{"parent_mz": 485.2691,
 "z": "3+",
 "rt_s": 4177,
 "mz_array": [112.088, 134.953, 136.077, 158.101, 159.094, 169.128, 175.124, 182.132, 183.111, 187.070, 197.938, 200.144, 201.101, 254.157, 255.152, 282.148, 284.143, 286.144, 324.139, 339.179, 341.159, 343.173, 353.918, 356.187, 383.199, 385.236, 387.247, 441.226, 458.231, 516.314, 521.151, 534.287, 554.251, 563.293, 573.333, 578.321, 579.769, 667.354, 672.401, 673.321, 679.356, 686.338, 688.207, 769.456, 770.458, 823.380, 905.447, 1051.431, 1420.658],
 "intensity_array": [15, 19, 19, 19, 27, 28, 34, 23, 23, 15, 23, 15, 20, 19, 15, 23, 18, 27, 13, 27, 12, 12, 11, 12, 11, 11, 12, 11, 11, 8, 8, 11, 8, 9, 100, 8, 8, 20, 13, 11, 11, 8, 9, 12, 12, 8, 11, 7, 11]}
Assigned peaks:
112.088 → R-NH3 immonium
282.148 → b3-NH3
356.187 → b4
385.236 → y7^2
516.314 → y4
573.333 → y5
578.321 → y11^2
672.401 → y6
769.456 → y7
770.458 → y7 13C
Interpretation: QVAGLTDPVGEVLR
Confidence in the match: fairly confident, 90%
Close rivals: -
Molecular formula: C63H108N18O21; Theoretical neutral mass: 1452.7936 Da; Precursor error: -5.6 ppm; Share of listed intensity explained: 26%; Bond coverage: 6 of 13; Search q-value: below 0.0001; Organism: Corynebacterium glutamicum; Residues the ladder does not order: Q1-A3, L5-D7, E11-R14

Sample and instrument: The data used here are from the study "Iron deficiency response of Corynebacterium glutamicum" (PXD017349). organism=Corynebacterium glutamicum ATCC 13032. Experimental condition: strain: ATCC 13032; genotype: wild type; material: cells; medium: glucose minimal medium; time: late exponential phase; treatment: regular iron; dose: 36 µM iron. The protease used was trypsin. The spectra were recorded on TripleTOF 6600.